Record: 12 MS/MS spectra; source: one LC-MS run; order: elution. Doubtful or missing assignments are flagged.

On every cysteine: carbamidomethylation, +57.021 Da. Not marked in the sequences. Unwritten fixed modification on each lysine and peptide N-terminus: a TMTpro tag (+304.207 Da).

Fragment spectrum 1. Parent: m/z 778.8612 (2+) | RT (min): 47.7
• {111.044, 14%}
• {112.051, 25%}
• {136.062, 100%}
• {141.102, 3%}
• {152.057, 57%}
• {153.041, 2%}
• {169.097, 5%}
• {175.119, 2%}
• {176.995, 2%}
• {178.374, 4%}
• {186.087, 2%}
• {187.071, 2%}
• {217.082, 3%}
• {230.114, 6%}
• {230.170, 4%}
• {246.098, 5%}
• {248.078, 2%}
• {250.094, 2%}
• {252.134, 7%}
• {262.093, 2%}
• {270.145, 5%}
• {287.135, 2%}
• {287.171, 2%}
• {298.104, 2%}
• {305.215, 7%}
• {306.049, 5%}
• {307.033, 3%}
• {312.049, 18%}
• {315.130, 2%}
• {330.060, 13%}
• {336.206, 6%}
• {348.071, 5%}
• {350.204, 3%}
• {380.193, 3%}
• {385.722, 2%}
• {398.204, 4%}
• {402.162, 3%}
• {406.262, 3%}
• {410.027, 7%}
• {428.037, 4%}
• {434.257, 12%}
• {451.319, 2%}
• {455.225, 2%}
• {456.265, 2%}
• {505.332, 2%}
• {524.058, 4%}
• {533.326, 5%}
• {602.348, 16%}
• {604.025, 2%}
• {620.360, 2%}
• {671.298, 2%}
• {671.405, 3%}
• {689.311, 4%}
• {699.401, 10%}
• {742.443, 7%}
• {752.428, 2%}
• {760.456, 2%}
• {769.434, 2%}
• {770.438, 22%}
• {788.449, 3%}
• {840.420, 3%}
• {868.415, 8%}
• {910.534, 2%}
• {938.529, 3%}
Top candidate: EVS(+79.97)PAPATQGES
How sure: high
Mods: phosphorylation on S3
Mass error: -0.9 ppm
Share of listed intensity explained: 22%
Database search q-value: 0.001
Specificity: one end was not made by the enzyme
Fragment matches:
217.08 → y2-H2O
305.22 → tag ion
402.16 → y4-H2O
406.26 → a1
434.26 → b1
505.33 → a2
533.33 → b2
602.35 → b3-H3PO4
671.30 → y7-H2O
689.31 → y7
699.40 → b4-H3PO4
770.44 → b5-H3PO4
840.42 → a5
868.42 → b5
938.53 → b7-H3PO4

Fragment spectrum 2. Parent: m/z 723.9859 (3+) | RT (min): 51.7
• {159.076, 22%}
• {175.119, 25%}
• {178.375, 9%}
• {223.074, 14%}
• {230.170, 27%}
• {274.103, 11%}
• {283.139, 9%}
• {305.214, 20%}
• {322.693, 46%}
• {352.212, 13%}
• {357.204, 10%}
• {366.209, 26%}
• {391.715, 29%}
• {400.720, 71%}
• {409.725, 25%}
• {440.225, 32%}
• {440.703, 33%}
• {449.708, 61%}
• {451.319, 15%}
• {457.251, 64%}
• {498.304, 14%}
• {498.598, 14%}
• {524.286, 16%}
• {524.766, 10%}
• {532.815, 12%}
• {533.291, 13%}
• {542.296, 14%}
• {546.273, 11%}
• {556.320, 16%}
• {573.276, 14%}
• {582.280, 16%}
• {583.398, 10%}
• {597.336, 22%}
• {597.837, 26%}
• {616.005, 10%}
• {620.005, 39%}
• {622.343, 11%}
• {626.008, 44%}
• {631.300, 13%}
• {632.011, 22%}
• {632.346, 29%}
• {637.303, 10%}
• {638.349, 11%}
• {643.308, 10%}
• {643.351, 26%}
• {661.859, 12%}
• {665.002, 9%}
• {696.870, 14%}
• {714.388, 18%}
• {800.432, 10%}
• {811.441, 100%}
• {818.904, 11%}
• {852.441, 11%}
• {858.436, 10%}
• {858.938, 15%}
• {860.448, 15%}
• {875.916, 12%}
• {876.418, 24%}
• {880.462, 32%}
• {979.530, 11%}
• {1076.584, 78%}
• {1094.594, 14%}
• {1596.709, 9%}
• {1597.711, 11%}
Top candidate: RNS(+79.97)SS(+79.97)PVS(+79.97)PASVPGQR
How sure: fairly high
Could also be: RNSS(+79.97)S(+79.97)PVS(+79.97)PASVPGQR - very low
Too few site-determining ions to place the modification firmly.
Mods: phosphorylation on S3, phosphorylation on S5 and phosphorylation on S8
Mass error: +0.7 ppm
Share of listed intensity explained: 40%
Fragment matches for the leading candidate:
175.12 → y1
283.14 → int. PGQ
305.21 → tag ion
322.69 → b3-H3PO4 2+
366.21 → b4-H3PO4 2+
440.23 → y4-NH3
449.71 → b5-H3PO4 2+
457.25 → y4
556.32 → y5
643.35 → y6
714.39 → y7
811.44 → y8
880.46 → y9-H3PO4
979.53 → y10-H3PO4
1076.58 → y11-H3PO4

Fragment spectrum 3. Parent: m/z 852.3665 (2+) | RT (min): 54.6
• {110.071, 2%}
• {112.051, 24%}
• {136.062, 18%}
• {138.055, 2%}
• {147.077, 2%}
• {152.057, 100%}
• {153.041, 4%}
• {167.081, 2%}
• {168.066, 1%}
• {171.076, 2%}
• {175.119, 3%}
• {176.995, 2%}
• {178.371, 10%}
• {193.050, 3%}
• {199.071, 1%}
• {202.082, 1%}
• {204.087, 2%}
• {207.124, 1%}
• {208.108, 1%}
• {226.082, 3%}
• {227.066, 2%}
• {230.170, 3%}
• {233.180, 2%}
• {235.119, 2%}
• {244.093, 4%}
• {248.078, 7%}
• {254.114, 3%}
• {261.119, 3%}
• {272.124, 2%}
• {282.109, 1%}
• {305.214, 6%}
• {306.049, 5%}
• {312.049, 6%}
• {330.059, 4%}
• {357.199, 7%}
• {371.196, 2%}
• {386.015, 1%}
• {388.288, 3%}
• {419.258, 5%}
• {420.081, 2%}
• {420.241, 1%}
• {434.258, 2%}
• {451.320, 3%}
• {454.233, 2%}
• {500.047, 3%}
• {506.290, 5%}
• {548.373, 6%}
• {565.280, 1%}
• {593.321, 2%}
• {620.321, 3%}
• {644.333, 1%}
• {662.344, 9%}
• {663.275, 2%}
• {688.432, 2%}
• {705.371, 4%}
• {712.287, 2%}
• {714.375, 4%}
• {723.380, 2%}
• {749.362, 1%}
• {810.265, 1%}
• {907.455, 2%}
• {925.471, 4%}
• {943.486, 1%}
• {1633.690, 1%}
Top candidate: NSSS(+79.97)PPSPSSMNQ
How sure: low
Could also be: NSSSPPS(+79.97)PSSMNQ - very low
Too few site-determining ions to place the modification firmly.
Fragment matches for the leading candidate:
147.08 → y1
244.09 → y2-NH3
261.12 → y2
305.21 → tag ion
419.26 → b1
506.29 → b2
593.32 → b3
662.34 → b4-H3PO4
663.28 → y6
943.49 → b7-H3PO4

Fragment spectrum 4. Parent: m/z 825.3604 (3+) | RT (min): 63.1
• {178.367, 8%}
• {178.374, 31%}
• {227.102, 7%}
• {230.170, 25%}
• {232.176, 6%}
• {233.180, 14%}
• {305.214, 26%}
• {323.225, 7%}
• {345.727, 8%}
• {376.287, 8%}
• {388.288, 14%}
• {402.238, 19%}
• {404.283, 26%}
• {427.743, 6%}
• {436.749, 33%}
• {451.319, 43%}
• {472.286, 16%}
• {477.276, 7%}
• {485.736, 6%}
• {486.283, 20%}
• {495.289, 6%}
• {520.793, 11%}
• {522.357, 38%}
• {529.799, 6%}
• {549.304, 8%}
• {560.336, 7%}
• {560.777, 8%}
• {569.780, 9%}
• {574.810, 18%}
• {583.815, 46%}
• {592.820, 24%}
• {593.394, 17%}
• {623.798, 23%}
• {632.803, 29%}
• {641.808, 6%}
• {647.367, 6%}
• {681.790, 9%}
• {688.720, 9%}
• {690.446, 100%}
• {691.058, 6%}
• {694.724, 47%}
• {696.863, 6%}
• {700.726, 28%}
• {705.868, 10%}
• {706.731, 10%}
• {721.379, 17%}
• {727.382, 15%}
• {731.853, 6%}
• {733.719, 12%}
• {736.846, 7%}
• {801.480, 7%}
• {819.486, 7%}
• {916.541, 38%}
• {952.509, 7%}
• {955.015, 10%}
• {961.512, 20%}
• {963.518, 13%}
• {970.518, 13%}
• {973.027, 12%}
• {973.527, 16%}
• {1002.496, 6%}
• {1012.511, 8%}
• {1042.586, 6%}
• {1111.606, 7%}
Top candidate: VSS(+79.97)SRS(+79.97)VS(+79.97)GS(+79.97)PEPAAK
How sure: low
Could also be: VSSS(+79.97)RS(+79.97)VS(+79.97)GS(+79.97)PEPAAK - very low; VS(+79.97)SSRS(+79.97)VS(+79.97)GS(+79.97)PEPAAK - very low
Too few site-determining ions to place the modification firmly.
Fragment matches for the leading candidate:
305.21 → tag ion
345.73 → y4 2+
376.29 → a1
402.24 → b5-H3PO4 2+
404.28 → b1
451.32 → y1
485.74 → b6-H3PO4 2+
522.36 → y2
560.34 → b3-H3PO4
593.39 → y3
647.37 → b4-H3PO4
690.45 → y4
801.48 → y5-H2O
819.49 → y5
916.54 → y6
1042.59 → y8-H3PO4

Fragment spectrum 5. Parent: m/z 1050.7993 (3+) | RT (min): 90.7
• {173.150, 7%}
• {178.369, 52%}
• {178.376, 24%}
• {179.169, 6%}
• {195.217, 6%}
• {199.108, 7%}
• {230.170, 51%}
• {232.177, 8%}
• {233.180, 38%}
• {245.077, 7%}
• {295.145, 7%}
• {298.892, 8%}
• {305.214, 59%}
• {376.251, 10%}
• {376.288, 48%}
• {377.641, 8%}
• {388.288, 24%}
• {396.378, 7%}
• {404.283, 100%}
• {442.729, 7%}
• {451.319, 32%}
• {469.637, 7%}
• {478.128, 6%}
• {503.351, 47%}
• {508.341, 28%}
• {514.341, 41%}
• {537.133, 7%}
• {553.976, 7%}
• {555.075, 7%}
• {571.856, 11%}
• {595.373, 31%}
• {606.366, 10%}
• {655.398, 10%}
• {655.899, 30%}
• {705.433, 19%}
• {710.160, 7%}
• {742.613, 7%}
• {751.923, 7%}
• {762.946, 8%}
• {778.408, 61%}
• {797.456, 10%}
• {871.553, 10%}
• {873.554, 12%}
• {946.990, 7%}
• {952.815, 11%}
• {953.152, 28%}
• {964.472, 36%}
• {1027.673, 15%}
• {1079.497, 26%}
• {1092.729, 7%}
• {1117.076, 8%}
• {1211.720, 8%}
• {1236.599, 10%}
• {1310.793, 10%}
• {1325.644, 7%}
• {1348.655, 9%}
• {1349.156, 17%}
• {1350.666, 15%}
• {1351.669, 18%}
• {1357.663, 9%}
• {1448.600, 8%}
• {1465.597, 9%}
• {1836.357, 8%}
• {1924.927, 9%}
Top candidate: VVCDADDS(+79.97)DS(+79.97)DVVS(+79.97)DKSGK
How sure: fairly high
Mods: phosphorylation on S8, phosphorylation on S10 and phosphorylation on S14
Mass error: +0.8 ppm
Share of listed intensity explained: 53%
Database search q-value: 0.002
Fragment matches:
305.21 → tag ion
376.29 → a1
404.28 → b1
451.32 → y1
503.35 → b2
508.34 → y2
514.34 → y4 2+
571.86 → y5 2+
595.37 → y3
606.37 → y6-H3PO4 2+
655.90 → y7-H3PO4 2+
705.43 → y8-H3PO4 2+
762.95 → y9-H3PO4 2+
778.41 → b4
964.47 → b6
1027.67 → y4
1079.50 → b7
1211.72 → y6-H3PO4
1310.79 → y7-H3PO4

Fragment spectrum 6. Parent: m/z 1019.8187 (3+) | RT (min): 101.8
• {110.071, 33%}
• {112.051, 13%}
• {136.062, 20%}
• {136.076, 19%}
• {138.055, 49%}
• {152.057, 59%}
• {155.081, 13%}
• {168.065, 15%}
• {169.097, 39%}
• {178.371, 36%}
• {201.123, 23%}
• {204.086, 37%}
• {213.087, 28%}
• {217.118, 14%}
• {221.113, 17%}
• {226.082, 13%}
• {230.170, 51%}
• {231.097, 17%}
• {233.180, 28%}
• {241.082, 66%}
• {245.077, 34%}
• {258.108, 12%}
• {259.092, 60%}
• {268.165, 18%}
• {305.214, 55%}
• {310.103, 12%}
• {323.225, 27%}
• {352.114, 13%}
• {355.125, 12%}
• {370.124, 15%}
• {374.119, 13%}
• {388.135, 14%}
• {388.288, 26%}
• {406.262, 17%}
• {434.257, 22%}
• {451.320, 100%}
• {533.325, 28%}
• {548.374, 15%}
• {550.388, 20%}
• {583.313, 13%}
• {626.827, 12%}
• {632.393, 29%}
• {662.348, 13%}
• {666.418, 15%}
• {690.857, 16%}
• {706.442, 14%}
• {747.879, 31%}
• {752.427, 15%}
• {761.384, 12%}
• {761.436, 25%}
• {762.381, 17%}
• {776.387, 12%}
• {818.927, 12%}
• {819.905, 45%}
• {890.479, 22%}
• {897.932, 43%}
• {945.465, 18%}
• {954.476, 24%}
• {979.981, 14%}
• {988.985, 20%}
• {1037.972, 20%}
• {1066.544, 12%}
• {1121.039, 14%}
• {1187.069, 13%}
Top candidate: RSPYEEVSAGNGSSSLS(+79.97)YTNPAVVTT
How sure: very low
Could also be: RSPYEEVSAGNGSSSLSYT(+79.97)NPAVVTT - very low; RSPYEEVSAGNGSSS(+79.97)LSYTNPAVVTT - very low; RSPYEEVSAGNGSSSLSY(+79.97)TNPAVVTT - very low
Too few site-determining ions to place the modification firmly.
Fragment matches for the leading candidate:
136.08 → Y immonium
221.11 → y2
305.21 → tag ion
583.31 → b7 2+
626.83 → b8 2+
662.35 → b9 2+
690.86 → b10 2+
747.88 → b11 2+
776.39 → b12 2+
819.91 → b13 2+
897.93 → b15-H2O 2+
954.48 → b16-H2O 2+
1037.97 → b17-H2O 2+
1066.54 → b6
1187.07 → b20-H3PO4 2+

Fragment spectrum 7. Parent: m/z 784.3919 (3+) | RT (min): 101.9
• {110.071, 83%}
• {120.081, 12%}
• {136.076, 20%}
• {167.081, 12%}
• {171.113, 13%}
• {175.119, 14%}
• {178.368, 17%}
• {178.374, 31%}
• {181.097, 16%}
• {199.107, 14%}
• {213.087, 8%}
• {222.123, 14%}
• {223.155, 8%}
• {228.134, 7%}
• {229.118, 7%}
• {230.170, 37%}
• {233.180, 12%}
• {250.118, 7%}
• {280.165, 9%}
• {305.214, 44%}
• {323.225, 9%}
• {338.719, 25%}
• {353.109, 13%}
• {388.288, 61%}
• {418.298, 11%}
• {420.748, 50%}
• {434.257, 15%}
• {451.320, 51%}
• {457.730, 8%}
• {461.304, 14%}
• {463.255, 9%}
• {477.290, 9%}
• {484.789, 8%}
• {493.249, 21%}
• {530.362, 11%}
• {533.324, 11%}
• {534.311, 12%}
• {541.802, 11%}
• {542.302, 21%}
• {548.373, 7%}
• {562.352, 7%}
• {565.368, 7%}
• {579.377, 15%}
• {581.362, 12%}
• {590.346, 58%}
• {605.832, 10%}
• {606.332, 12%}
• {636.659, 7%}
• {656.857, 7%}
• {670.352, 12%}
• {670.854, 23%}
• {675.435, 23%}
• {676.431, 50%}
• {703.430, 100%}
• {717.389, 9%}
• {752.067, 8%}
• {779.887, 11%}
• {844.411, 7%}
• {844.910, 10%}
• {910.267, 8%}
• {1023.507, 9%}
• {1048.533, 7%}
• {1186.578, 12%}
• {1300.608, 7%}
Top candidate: EVGIHLNYKEDS(+79.97)CV
How sure: high
Mods: phosphorylation on S12
Mass error: +0.6 ppm
Share of listed intensity explained: 39%
Specificity: one end was not made by the enzyme
Fragment matches:
110.07 → H immonium
136.08 → Y immonium
305.21 → tag ion
420.75 → b5 2+
434.26 → b1
477.29 → b6 2+
533.32 → b2
534.31 → b7 2+
562.35 → a3
590.35 → b3
675.44 → a4
703.43 → b4
1023.51 → y6-H3PO4
1186.58 → y7-H3PO4
1300.61 → y8-H3PO4

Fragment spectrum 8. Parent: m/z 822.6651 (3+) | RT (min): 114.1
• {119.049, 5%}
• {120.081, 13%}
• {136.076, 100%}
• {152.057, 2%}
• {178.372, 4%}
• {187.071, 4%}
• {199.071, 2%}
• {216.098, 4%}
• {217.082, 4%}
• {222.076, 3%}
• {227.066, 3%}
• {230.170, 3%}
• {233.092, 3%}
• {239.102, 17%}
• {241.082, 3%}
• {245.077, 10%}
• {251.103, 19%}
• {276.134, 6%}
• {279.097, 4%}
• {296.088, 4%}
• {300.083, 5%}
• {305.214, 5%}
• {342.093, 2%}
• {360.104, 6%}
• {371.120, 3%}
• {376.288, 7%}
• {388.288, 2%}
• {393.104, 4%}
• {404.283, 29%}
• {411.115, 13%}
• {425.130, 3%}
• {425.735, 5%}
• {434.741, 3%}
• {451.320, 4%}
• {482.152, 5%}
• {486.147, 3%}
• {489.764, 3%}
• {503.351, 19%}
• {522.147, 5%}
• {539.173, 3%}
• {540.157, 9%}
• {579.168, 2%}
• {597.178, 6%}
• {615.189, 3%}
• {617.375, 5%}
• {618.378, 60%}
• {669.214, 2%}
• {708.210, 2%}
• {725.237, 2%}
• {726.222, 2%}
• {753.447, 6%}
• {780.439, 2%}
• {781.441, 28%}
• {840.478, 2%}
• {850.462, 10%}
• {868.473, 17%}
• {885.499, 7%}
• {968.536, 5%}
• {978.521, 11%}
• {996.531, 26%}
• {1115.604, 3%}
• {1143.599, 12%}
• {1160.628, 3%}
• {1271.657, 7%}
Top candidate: VVDYSQFQES(+79.97)DDADEDYG
How sure: high
Mods: phosphorylation on S10
Mass error: -0.9 ppm
Share of listed intensity explained: 77%
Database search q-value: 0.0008
Specificity: one end was not made by the enzyme
Fragment matches:
120.08 → F immonium
136.08 → Y immonium
187.07 → int. DA
216.10 → int. SQ
217.08 → int. DE-CO
227.07 → int. DE-H2O
233.09 → int. YS-H2O
239.10 → y2
245.08 → int. DE
251.10 → int. YS
276.13 → int. QF
279.10 → int. DY
305.21 → tag ion
342.09 → int. DED-H2O
360.10 → int. DED
376.29 → a1
404.28 → b1
503.35 → b2
618.38 → b3
753.45 → a4
781.44 → b4
840.48 → a5
850.46 → b5-H2O
868.47 → b5
968.54 → a6
978.52 → b6-H2O
996.53 → b6
1115.60 → a7
1143.60 → b7
1271.66 → b8

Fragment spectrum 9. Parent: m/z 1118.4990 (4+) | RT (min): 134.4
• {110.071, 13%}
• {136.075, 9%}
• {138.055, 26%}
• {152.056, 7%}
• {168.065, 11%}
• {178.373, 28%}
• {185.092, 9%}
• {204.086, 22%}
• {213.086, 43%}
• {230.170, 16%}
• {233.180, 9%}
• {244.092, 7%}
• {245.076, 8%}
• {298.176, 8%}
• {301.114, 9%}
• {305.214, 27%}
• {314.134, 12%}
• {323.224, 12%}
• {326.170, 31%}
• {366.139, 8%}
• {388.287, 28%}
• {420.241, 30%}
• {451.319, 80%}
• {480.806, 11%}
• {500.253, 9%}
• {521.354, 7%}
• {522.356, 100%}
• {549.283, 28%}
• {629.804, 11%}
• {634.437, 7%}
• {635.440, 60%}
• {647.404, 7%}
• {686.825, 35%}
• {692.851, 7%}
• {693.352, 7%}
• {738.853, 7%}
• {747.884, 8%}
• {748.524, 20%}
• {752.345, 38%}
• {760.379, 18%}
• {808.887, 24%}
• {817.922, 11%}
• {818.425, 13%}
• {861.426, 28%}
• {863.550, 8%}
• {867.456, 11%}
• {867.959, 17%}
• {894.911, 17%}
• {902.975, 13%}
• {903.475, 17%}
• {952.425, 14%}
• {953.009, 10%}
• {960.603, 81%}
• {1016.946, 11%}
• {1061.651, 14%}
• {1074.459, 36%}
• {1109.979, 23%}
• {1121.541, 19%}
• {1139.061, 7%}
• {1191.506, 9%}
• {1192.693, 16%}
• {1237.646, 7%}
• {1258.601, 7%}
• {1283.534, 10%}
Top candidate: DEPNTPYHNMIGDDEDAYS(+79.97)DSEGNEVMTPDILAK
How sure: low
Could also be: DEPNTPYHNMIGDDEDAYSDS(+79.97)EGNEVMTPDILAK - very low; DEPNTPYHNMIGDDEDAY(+79.97)SDSEGNEVMTPDILAK - very low
Too few site-determining ions to place the modification firmly.
Fragment matches for the leading candidate:
110.07 → H immonium
136.08 → Y immonium
185.09 → int. PD-CO
213.09 → int. PD
244.09 → int. NE
245.08 → int. DE
301.11 → int. EGN
305.21 → tag ion
314.13 → int. TPD
326.17 → int. PDI
420.24 → b1
451.32 → y1
480.81 → y6 2+
522.36 → y2
549.28 → b2
629.80 → b8 2+
635.44 → y3
686.83 → b9 2+
748.52 → y4
752.35 → b10 2+
760.38 → b4
808.89 → b11 2+
861.43 → b5
863.55 → y5
894.91 → b13 2+
952.43 → b14 2+
960.60 → y6
1016.95 → b15 2+
1061.65 → y7
1074.46 → b16 2+
1109.98 → b17 2+
1121.54 → b7
1191.51 → b18 2+
1192.69 → y8
1258.60 → b8
1283.53 → b20-H3PO4 2+

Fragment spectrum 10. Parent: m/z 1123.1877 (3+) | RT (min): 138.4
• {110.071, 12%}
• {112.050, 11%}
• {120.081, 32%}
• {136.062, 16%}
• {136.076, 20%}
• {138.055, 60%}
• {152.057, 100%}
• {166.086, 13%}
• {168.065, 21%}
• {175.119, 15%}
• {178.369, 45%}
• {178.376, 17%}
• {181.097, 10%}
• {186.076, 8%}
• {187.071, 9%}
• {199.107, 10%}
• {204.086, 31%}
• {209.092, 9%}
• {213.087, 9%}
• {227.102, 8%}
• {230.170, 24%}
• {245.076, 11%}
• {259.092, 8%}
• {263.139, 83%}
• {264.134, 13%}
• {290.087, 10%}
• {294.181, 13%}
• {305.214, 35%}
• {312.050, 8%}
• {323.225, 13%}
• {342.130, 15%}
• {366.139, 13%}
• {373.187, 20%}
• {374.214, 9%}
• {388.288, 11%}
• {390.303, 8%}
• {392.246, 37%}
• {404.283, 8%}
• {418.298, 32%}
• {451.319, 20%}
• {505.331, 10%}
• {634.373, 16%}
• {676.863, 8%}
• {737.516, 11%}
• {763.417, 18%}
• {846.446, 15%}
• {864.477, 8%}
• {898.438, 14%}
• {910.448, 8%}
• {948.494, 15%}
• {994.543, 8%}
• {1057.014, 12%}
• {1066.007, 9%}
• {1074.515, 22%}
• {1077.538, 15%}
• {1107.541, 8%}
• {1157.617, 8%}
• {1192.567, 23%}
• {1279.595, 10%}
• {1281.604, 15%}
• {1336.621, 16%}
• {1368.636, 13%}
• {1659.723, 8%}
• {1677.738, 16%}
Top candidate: LSEEGQEDSGPEDPPS(+79.97)PPTGTLTTAVQPF
How sure: medium
Could also be: LSEEGQEDSGPEDPPSPPT(+79.97)GTLTTAVQPF - very low; LSEEGQEDSGPEDPPSPPTGT(+79.97)LTTAVQPF - very low; LSEEGQEDSGPEDPPSPPTGTLT(+79.97)TAVQPF - very low
Too few site-determining ions to place the modification firmly.
Fragment matches for the leading candidate:
120.08 → F immonium
166.09 → y1
263.14 → y2
305.21 → tag ion
342.13 → int. PED
373.19 → y3-H2O
390.30 → a1
418.30 → b1
505.33 → b2
634.37 → b3
763.42 → b4
948.49 → b6
1077.54 → b7
1192.57 → b8
1279.60 → b9
1336.62 → b10
1659.72 → b13-H2O
1677.74 → b13

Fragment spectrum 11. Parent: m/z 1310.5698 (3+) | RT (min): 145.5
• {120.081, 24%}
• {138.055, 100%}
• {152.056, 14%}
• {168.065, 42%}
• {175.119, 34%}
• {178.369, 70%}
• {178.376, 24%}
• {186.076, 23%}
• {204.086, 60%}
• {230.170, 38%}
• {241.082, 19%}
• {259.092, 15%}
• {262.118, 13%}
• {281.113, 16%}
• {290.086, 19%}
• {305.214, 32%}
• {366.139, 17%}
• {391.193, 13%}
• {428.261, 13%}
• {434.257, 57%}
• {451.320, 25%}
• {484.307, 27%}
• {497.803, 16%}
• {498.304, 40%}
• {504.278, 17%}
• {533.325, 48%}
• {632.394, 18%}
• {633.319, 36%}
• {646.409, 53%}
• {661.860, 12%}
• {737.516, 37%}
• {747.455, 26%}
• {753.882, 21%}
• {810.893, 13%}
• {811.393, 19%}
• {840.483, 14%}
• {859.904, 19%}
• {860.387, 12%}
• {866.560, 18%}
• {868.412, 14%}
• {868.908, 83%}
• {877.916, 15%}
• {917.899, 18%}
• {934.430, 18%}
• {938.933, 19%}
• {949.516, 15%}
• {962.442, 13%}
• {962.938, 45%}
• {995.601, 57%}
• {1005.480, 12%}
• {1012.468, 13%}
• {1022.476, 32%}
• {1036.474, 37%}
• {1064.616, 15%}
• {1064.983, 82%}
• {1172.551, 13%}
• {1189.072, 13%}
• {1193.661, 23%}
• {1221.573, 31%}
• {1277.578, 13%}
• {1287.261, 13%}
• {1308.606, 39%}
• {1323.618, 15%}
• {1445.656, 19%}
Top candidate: EVITSDDGSDCGDATELDISHSFS(+79.97)GSLDELSER picked at isotope +2
How sure: medium
Could also be: EVITSDDGSDCGDATELDISHSFSGS(+79.97)LDELSER picked at isotope +2 - very low
Too few site-determining ions to place the modification firmly.
Fragment matches for the leading candidate:
120.08 → F immonium
175.12 → y1
305.21 → tag ion
391.19 → y3
434.26 → b1
504.28 → y4
533.33 → b2
633.32 → y5
646.41 → b3
747.46 → b4
949.52 → b6
1005.48 → y9
1221.57 → y11-H3PO4
1308.61 → y12-H3PO4
1323.62 → b10
1445.66 → y13-H3PO4

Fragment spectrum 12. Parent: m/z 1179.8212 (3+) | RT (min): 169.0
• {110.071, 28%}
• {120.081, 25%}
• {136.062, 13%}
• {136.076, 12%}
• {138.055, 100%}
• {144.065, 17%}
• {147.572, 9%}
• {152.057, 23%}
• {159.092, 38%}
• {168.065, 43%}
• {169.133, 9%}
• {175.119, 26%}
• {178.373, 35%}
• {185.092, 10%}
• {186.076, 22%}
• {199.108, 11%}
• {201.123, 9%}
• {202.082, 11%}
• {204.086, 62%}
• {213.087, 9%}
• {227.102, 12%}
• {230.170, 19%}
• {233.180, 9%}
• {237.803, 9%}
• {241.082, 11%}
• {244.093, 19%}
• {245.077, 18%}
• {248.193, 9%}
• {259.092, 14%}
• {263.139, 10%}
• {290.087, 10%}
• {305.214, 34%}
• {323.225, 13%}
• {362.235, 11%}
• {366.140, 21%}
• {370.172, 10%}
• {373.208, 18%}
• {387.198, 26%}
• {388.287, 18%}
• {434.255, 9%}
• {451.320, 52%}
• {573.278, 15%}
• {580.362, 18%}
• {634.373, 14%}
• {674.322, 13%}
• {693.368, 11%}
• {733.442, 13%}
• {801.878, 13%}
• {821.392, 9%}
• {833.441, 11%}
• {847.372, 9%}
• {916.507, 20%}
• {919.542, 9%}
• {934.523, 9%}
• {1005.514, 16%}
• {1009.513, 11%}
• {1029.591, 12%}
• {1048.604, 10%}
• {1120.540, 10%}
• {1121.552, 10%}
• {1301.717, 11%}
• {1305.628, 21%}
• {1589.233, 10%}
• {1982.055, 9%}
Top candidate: GPTLS(+79.97)SSLMHS(+79.97)ESELDS(+79.97)DDAIFTWPDR
How sure: very low
Could also be: GPTLSS(+79.97)SLMHS(+79.97)ESELDS(+79.97)DDAIFTWPDR - very low; GPTLS(+79.97)SSLMHSES(+79.97)ELDS(+79.97)DDAIFTWPDR - very low; GPTLS(+79.97)SSLMHS(+79.97)ES(+79.97)ELDSDDAIFTWPDR - very low
Too few site-determining ions to place the modification firmly.
Fragment matches for the leading candidate:
110.07 → H immonium
120.08 → F immonium
159.09 → W immonium
175.12 → y1
305.21 → tag ion
362.24 → b1
370.17 → y3-NH3
387.20 → y3
573.28 → y4
674.32 → y5
821.39 → y6
916.51 → b7-H3PO4
1005.51 → y8
1029.59 → b8-H3PO4
1120.54 → y9
1121.55 → y9 iso1

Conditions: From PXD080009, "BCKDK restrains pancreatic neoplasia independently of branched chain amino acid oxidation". Sample organism: Mus musculus. Sample conditions: material: pancreas tissue; extract: phosphopeptide enrichment (Fe-NTA). Protein digestion was performed with trypsin. MS/MS on Orbitrap Fusion Lumos, fragmentation by HCD.